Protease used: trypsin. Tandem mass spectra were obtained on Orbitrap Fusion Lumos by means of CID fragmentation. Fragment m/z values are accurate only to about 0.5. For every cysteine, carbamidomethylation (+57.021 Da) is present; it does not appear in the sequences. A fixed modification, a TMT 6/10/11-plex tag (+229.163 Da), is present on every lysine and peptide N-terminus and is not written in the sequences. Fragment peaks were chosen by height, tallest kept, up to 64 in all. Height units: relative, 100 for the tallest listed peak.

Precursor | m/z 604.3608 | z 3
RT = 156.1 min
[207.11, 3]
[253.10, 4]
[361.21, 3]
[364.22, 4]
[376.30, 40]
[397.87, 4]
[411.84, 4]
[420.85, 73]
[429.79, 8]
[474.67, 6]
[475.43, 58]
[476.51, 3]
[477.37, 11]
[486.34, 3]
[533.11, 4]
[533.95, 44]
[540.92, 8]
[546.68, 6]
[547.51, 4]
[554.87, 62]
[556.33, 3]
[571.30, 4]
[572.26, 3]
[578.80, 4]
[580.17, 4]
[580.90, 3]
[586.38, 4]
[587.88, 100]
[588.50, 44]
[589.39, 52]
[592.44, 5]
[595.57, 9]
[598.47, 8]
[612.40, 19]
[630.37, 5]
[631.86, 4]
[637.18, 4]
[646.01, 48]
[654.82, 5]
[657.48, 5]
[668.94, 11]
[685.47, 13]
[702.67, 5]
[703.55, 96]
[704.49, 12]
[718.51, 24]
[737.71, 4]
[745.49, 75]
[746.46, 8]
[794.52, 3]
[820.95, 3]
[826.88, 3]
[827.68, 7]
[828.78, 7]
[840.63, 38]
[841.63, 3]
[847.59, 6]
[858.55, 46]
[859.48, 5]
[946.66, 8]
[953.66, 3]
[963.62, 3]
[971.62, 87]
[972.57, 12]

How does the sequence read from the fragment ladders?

Since the precursor at m/z 604.3608 has charge 3+, its neutral mass is 1810.061 Da.

Series: y; read from: C-terminus; start: water plus a proton (19.018):
y1 376.30: +357.28 = K(+229.16)
y2 475.43: +99.13 = V
y3 588.50: +113.07 = L/I
y4 703.55: +115.05 = possibly D
y5 840.63: +137.08 = H
Remainder from the last y ion to MH+: 970.44 = unidentified residues

b ladder, starting at 1.007 for a proton, read from the N-terminus:
b(n) 630.37: +629.36 = unidentified residues
b(n) 745.49: +115.12 = D
b(n) 858.55: +113.06 = L/I
b(n) 971.62: +113.07 = L/I

Partial sequence: {629.36}DLLH{115.05}LVK. L = Leu or Ile.

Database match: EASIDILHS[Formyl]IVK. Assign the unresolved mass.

[TMT6plex]-EASI accounts for the 629.36 gap (calc. 629.359).
S[Formyl] accounts for the 115.05 gap (calc. 115.027).
Its calculated mass is 1810.061 Da, and the precursor gives 1810.061.

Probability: 90%
Annotation: y1 = 376.30 | y2 = 475.43 | y3 = 588.50 | y4 = 703.55 | y5 = 840.63 | y7(2+) = 533.95 | b4 = 630.37 | b5 = 745.49 | b6 = 858.55 | b6(2+) = 429.79 | b7 = 971.62 | b7(2+) = 486.34 | b8(2+) = 554.87 | b10(2+) = 668.94 | y4-H2O = 685.47 | y5(2+) or b6-H2O(2+) = 420.85 | y6(2+) or b7-H2O(2+) = 477.37 | b9(2+) or b4-H2O = 612.40 | parent-H2O(3+) = 598.47 | y2 M+1 = 476.51 | y4 M+1 = 704.49 | b5 M+1 = 746.46 | y5 M+1 = 841.63 | b6 M+1 = 859.48 | b7 M+1 = 972.57